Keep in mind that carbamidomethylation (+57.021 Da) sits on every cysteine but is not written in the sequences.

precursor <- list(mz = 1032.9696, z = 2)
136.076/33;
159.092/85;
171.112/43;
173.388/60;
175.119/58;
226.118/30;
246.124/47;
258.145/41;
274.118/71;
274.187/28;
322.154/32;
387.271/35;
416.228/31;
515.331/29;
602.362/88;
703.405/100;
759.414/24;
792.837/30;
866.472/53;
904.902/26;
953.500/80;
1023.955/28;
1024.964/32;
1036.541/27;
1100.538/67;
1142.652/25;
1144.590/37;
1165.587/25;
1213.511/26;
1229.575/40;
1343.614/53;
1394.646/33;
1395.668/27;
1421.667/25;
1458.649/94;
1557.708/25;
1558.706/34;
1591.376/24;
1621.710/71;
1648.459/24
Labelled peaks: 136.08 immonium Y, 159.09 immonium W, 171.11 b_2, 175.12 y_1, 246.12 int(SW-CO), 258.15 b_3, 274.12 int(SW), 274.19 y_2, 387.27 y_3, 515.33 y_4, 602.36 y_5, 703.41 y_6, 866.47 y_7, 953.50 y_8, 1023.96 precursor-H2O(2+), 1036.54 y_9-CH4SO, 1100.54 y_9, 1165.59 y_10-CH4SO, 1229.58 y_10, 1343.61 y_11, 1394.65 y_12-CH4SO, 1458.65 y_12, 1557.71 y_13-CH4SO, 1558.71 y_13-CH4SO iso1, 1621.71 y_13
Leading candidate: VASWYDNEM(+15.99)SYTSQLVR
Est. probability: 0.99
Modifications: oxidation on M9; Chemical formula: C90H133N23O31S; Calculated mass: 2063.9259 Da; Intensity explained: 74%; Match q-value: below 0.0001

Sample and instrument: Sample conditions: organism: human gut microbiota; material: fecal microbes (stool). Digested with trypsin. Instrument: Orbitrap Fusion (fragmentation by HCD).